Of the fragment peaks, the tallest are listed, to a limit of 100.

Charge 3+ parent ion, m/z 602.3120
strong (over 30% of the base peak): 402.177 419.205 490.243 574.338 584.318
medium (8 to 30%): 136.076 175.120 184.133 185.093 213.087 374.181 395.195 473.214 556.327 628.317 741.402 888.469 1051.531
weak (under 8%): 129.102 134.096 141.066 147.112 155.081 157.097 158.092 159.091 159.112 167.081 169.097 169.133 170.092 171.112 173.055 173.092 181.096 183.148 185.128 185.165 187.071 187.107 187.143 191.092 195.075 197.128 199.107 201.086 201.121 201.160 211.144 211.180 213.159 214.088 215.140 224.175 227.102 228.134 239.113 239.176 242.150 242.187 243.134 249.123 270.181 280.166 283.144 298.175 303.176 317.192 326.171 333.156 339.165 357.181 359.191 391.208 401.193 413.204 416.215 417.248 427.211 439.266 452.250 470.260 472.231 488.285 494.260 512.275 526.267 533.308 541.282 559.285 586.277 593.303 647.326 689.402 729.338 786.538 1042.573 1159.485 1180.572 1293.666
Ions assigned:
y6: 628.317
y1: 175.120
b2: 213.087
imm. Y: 136.076
y7: 741.402
a2: 185.093
y8: 888.469
y9: 1051.531
b4-H2O: 395.195
b3: 326.171
b5-H2O: 494.260
y3: 303.176
y5: 541.282
y1-NH3: 158.092
y11++: 647.326
b2-H2O: 195.075
b4: 413.204
a3: 298.175
b5: 512.275
y10: 1180.572
y11: 1293.666
b2 iso1: 214.088
y9++: 526.267
Peptide: (+26)-EGLSVLEYFISTHGAR (prob. 85%)
Mods: an acetaldehyde adduct on the N-terminus
Monoisotopic mass: 1803.9155 Da
Precursor error: -0.8 ppm
Share of listed intensity explained: 26%
Bond coverage: 12 of 15
Protein match: DNA-directed RNA polymerase subunit beta' (rpoC, A0ABY3Z3N9)
Location: 837-852
Observed mass: 1803.914 Da
Stretches of unproven order: E1-G2, T12-H13, G14-A15

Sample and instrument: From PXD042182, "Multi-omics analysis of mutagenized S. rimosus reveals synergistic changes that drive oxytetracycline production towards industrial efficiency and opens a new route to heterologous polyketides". The sample material stems from Streptomyces rimosus subsp. rimosus. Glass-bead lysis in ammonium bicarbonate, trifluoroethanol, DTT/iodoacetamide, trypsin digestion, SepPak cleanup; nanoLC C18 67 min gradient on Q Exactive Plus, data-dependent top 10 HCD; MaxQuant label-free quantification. Sample conditions: material: cells. Digested with trypsin. Fragment m/z values are singly charged equivalents where a charge could be assigned, and as recorded otherwise.